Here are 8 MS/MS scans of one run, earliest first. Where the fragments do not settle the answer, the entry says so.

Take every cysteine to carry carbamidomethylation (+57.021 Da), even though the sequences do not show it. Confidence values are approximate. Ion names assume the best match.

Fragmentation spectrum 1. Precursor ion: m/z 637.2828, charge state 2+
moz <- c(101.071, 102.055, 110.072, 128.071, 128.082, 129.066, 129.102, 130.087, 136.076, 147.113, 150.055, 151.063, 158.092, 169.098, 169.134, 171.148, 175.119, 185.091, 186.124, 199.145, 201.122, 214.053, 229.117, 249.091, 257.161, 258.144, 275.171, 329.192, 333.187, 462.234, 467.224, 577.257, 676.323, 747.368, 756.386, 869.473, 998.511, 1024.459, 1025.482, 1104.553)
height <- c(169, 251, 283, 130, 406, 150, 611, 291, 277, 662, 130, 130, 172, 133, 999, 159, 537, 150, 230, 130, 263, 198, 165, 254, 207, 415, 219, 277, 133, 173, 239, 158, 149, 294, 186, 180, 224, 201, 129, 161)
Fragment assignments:
102.055  E immonium
136.076  Y immonium
158.092  y1-NH3
175.119  y1
185.091  b2-CH4SO
249.091  b2
333.187  y3
462.234  y4
577.257  y5
676.323  y6
747.368  y7
1024.459  y9
Proposed sequence: TM(ox)NYAVDETGR picked at isotope +1 - 0.99

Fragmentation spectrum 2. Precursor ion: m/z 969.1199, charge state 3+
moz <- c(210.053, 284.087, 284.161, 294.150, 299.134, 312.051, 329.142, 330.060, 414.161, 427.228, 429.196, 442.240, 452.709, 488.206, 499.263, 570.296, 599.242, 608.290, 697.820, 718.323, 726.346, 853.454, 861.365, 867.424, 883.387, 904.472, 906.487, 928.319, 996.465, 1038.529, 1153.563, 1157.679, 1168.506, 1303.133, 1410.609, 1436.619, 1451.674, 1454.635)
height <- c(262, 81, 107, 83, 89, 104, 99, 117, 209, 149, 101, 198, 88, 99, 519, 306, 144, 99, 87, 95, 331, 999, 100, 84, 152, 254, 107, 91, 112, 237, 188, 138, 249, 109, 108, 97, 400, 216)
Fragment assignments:
284.087  b3-H2O
284.161  int(P(ox)GL)
299.134  int(P(ox)GQ)
329.142  int(GTP(ox)G)
414.161  int(P(ox)GQD)
427.228  y9++
442.240  y4
499.263  y5
570.296  y6
599.242  int(P(ox)GQDGQ)
726.346  y15++
853.454  y9
883.387  b9
996.465  b10
1038.529  y11
1153.563  y12
1168.506  b12
1436.619  b15-H2O
1451.674  y15
1454.635  b15
Proposed sequence: DGEPGRVGDIGDQGTP(ox)GQDGQP(ox)GLAGPP(ox)GR - 0.35

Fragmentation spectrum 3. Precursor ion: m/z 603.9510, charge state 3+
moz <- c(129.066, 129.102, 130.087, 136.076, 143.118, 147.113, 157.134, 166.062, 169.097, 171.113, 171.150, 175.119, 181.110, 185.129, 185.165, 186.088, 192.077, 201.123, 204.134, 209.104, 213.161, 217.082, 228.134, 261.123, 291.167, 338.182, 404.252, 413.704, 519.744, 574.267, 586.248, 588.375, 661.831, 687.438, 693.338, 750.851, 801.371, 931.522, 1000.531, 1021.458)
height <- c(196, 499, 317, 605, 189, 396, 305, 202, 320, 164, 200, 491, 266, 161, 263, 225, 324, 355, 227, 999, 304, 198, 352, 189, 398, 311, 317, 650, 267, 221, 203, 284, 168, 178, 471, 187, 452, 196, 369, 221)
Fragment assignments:
136.076  Y immonium
175.119  y1
181.110  a2
209.104  b2
413.704  y6++
519.744  y8++
693.338  y11++
750.851  y12++
801.371  y13++
1021.458  y8-NH3
Proposed sequence: AHTDVTFPDMSNYRR - 0.90

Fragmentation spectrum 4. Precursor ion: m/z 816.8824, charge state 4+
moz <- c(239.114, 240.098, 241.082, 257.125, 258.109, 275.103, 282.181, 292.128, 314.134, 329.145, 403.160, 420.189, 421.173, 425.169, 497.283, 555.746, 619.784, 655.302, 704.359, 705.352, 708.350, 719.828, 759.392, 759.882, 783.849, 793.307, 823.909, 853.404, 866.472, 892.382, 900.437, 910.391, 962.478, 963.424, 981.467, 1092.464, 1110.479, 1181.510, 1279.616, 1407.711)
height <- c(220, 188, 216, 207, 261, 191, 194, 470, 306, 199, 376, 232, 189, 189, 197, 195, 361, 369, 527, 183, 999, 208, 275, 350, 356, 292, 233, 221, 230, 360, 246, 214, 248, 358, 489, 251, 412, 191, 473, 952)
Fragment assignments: none
Proposed sequence: unknown

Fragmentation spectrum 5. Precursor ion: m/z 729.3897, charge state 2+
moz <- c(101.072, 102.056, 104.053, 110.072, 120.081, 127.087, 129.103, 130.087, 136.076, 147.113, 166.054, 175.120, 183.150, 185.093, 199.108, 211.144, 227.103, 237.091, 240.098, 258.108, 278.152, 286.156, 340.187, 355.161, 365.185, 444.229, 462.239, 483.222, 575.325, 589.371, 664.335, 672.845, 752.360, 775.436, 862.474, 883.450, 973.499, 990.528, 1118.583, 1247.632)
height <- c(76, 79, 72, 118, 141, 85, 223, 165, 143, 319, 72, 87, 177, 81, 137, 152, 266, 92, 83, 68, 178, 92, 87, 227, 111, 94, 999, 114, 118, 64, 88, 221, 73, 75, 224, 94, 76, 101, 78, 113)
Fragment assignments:
136.076  Y immonium
175.120  y1
575.325  y10-H2O++
589.371  y5
Proposed sequence: TSTSYTNIVTLTR picked at isotope +1 - 0.60; alternatively AEERRQLADLEK - 0.10
The evidence is split between these peptides.

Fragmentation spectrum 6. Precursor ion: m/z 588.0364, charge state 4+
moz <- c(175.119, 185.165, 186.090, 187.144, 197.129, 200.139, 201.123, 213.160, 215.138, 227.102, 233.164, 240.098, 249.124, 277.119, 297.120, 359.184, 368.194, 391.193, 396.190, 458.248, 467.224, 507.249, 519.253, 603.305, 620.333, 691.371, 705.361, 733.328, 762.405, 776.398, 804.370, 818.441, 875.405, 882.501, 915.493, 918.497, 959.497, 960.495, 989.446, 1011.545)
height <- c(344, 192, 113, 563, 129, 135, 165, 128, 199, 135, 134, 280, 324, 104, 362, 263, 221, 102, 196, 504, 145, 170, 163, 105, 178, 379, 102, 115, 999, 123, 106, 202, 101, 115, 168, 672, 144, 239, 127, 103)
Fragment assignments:
175.119  y1
249.124  a2
277.119  b2
391.193  y3
519.253  y4
705.361  b12++
733.328  y6-CH4SO
776.398  b14++
804.370  y7-CH4SO
875.405  y8-CH4SO
989.446  y9-CH4SO
Proposed sequence: FELDRIDGIVHNAAM(ox)MQSER picked at isotope +1 - 0.45; alternatively FELDRIDGIVHNAAMM(ox)QSER picked at isotope +1 - 0.40
The peaks do not settle the modification site.

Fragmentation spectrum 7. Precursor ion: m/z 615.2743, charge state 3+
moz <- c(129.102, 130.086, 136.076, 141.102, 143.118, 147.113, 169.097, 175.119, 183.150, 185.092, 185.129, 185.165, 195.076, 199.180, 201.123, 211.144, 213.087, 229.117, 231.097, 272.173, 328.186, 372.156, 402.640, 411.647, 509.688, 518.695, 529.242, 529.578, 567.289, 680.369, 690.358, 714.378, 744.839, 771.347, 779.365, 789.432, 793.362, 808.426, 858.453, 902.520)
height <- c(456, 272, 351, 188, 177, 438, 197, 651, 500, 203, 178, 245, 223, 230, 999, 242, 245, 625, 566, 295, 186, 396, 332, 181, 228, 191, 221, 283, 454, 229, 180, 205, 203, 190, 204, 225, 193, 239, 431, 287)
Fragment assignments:
136.076  Y immonium
175.119  y1
231.097  a2
529.242  y13+++
529.578  y13+++ 13C
567.289  y4
680.369  y5
744.839  y12++
793.362  y13++
808.426  y6
Proposed sequence: EEPLEADVDQLTQYR with a calcium ion in place of two protons (+37.947 Da) (unlocalised) - 0.40

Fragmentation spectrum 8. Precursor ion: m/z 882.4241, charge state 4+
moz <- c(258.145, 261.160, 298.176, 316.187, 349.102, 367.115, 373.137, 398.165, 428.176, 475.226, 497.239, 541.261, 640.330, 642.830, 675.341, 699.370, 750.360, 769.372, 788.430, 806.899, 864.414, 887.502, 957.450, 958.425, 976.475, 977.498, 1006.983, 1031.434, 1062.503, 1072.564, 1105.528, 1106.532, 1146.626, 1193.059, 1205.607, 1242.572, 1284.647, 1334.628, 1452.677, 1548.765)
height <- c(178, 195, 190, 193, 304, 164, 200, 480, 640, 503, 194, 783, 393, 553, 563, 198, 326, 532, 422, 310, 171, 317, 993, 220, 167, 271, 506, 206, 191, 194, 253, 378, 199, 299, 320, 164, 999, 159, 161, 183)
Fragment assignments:
1031.434  b11
1146.626  y11
Proposed sequence: TDAGQGASDIDPMSVDSSVGFDQVGGLGHHIQSLK picked at isotope +1 - 0.35

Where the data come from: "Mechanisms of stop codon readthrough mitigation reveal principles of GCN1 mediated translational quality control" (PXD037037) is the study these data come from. The study covers Caenorhabditis elegans and Homo sapiens. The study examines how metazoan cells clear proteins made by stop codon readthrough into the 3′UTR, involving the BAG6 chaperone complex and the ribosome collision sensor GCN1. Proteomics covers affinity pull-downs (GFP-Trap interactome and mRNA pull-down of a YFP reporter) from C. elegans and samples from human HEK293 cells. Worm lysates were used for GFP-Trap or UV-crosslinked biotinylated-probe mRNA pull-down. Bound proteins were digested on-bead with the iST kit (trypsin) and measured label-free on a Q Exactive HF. The protease here was trypsin. Instrument = Q Exactive HF; fragmentation = HCD.